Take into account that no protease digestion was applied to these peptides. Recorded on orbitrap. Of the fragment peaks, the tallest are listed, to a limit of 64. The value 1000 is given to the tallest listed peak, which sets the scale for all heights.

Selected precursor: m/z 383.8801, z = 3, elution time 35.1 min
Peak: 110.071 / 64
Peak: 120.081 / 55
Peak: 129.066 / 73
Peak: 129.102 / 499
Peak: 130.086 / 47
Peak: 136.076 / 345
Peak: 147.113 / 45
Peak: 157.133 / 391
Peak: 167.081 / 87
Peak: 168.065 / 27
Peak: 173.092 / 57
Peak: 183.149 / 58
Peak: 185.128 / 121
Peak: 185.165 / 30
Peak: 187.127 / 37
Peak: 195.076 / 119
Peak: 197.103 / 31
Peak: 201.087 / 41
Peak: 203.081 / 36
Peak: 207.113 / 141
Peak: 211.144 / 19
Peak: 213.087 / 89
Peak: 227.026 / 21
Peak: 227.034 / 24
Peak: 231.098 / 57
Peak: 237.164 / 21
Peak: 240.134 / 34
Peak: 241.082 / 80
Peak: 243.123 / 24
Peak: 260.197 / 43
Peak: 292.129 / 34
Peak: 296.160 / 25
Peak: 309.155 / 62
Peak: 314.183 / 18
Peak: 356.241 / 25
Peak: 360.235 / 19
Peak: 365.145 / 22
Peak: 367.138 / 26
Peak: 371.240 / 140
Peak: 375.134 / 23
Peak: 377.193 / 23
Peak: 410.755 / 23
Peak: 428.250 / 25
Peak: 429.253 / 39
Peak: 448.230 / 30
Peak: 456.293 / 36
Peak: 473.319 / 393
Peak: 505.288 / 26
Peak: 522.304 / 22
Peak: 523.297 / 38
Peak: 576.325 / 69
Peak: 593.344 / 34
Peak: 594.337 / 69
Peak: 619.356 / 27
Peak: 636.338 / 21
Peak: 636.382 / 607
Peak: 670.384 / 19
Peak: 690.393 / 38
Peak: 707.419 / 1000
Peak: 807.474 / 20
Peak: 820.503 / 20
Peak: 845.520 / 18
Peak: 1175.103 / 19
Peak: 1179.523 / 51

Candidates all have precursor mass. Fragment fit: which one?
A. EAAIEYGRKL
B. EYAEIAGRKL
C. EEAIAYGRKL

Choose C, EEAIAYGRKL. Matched b and y ions by option: 5 for A, 3 for B and 7 for C.

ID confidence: 99%
Fragment ions:
* 136.08 = Imm-Y
* 157.13 = int(AI-28)
* 173.09 = int(EA-28)
* 185.13 = int(AI)
* 201.09 = int(EA)
* 231.10 = a2
* 237.16 = y4^2
* 241.08 = b2-18
* 260.20 = y2
* 292.13 = int(AYG)
* 377.19 = int(YGR)
* 410.76 = y7^2
* 448.23 = int(AYGR)
* 456.29 = y4-17
* 473.32 = y4
* 505.29 = int(YGRK)
* 619.36 = y5-17
* 636.38 = y5
* 690.39 = y6-17
* 707.42 = y6
* 820.50 = y7